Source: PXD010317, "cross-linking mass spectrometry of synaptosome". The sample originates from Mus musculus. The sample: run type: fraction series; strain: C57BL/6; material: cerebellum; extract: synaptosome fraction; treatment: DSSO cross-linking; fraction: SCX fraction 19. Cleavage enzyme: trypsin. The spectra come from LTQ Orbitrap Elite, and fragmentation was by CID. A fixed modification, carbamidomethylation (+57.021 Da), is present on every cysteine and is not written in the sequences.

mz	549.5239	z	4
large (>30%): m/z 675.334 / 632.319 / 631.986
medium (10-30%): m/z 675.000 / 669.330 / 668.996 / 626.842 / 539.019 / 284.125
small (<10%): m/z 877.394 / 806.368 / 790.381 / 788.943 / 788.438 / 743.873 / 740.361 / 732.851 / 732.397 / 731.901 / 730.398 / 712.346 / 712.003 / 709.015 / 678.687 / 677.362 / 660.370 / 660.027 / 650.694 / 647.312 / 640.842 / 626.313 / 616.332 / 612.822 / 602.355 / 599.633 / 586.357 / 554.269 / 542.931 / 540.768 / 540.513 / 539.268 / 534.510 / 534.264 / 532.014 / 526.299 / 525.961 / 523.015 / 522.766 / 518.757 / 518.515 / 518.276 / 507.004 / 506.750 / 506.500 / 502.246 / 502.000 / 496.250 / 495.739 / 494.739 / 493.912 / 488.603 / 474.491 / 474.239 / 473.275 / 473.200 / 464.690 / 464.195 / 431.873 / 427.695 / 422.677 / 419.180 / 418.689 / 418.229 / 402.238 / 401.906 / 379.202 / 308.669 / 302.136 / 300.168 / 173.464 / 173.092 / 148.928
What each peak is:
y5^2+ 300.168
y9^2+ 518.757
y10^2+ 554.269
y11^2+ 647.312
y11^3+ 431.873
y13^2+ 740.361
y13^3+ 493.912
y14^3+ 542.931
y16^3+ 599.633
y17^3+ 631.986
y17^4+ 474.239
y18^3+ 675.000
y18^4+ 506.500
b2 173.092
b3 302.136
b3-H2O 284.125
y17^4+ iso1 474.491
y18^4+ iso1 506.750
y18^4+ iso2 507.004
y17^3+ iso1 632.319
y18^3+ iso1 675.334
Best hit: ATEPGLFSVWAHNGEVHTSR
P(correct): 0.90
Modified residues: none
Molecular formula: C97H143N29O30
Mass error: +5.0 ppm
Matched intensity: 54%
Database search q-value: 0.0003
Protein: Protocadherin beta 16 (Pcdhb16, Q91Y03)
Residues: 610-629
Species: Mus musculus